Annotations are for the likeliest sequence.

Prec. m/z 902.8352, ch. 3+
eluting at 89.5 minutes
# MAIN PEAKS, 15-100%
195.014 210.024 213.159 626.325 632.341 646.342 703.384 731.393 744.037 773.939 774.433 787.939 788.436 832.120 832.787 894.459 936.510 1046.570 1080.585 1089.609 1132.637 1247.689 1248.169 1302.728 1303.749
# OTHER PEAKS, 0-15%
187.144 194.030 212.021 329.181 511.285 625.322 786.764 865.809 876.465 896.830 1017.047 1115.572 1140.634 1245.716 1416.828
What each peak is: [(936.510, "y_8"), (1132.637, "y_10"), (1245.716, "y_11"), (1302.728, "y_12"), (1089.609, "y_21 2+"), (1247.689, "y_25 2+"), (832.120, "y_25 3+"), (213.159, "b_2"), (646.342, "b_14 2+"), (731.393, "b_16 2+"), (787.939, "b_17 2+"), (329.181, "y_3-H2O"), (1080.585, "y_21-H2O 2+"), (511.285, "b_6-H2O"), (896.830, "prec-H2O 3+"), (788.436, "b_17 2+ 13C")]
Proposed sequence: LVGGTTPGKGGQTHLGLPVFNTVKEAK
Match confidence: good, 90%
Runners-up: none
Mods: none | Matched intensity: 50% | Cleavages seen: 7 of 26 | Protein match: Succinate--CoA ligase [ADP/GDP-forming] subunit alpha, mitochondrial (SUCLG1, P53597) | Residues: 82-108 | Taxon: Homo sapiens | Order taken from the database: L1-V2, G3-T6, P7-H14, P18-V19, F20-K27

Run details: Organisms in this study: Homo sapiens and Mus musculus. The proteins underwent trypsin digestion. The instrument was Q Exactive.